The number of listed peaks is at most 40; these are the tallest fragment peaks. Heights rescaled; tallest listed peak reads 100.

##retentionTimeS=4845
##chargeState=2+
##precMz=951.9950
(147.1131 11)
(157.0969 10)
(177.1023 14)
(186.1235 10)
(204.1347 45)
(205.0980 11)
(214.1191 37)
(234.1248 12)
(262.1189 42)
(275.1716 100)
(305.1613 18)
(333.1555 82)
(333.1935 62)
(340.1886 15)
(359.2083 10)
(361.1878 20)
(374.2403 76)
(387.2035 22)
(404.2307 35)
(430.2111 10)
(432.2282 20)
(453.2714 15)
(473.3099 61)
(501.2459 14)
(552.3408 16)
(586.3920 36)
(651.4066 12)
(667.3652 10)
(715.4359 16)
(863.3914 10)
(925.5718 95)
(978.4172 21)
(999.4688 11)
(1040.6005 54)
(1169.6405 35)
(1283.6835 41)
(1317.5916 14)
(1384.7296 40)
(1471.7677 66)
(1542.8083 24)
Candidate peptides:
1) VGGFASTNEDPLEIVVAGK | 0.99
Formula: C84H135N21O29; Mass error: +1.0 ppm; Share of listed intensity explained: 93%; Bond coverage: 16 of 18; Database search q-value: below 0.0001; From protein: Uncharacterized protein (Esi_0016_0047, D7FLI3)
Marked peaks: 147.11 = y1, 157.10 = b2, 177.10 = GF-CO internal, 186.12 = a3, 204.13 = y2, 205.10 = GF internal, 214.12 = b3, 262.12 = GGF internal, 275.17 = y3, 333.16 = GGFA internal, 333.19 = a4, 340.19 = PLE internal, 361.19 = b4, 374.24 = y4, 404.23 = a5, 432.23 = b5, 453.27 = PLEI internal, 473.31 = y5, 501.25 = b6-H2O, 552.34 = PLEIV internal, 586.39 = y6, 651.41 = PLEIVV internal, 715.44 = y7, 863.39 = b9, 925.57 = y9, 978.42 = b10, 1040.60 = y10, 1169.64 = y11, 1283.68 = y12, 1317.59 = b13, 1384.73 = y13, 1471.77 = y14, 1542.81 = y15

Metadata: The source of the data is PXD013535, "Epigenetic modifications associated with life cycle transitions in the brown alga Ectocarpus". This sample is of Ectocarpus siliculosus origin. Recorded for this sample: strain: Ec32; material: histones from isolated nuclei; extract: acid-extracted histones, SDS-PAGE gel band, protease digest. Protein digestion was performed with trypsin. The spectra come from Q Exactive HF-X, and fragmentation was by HCD.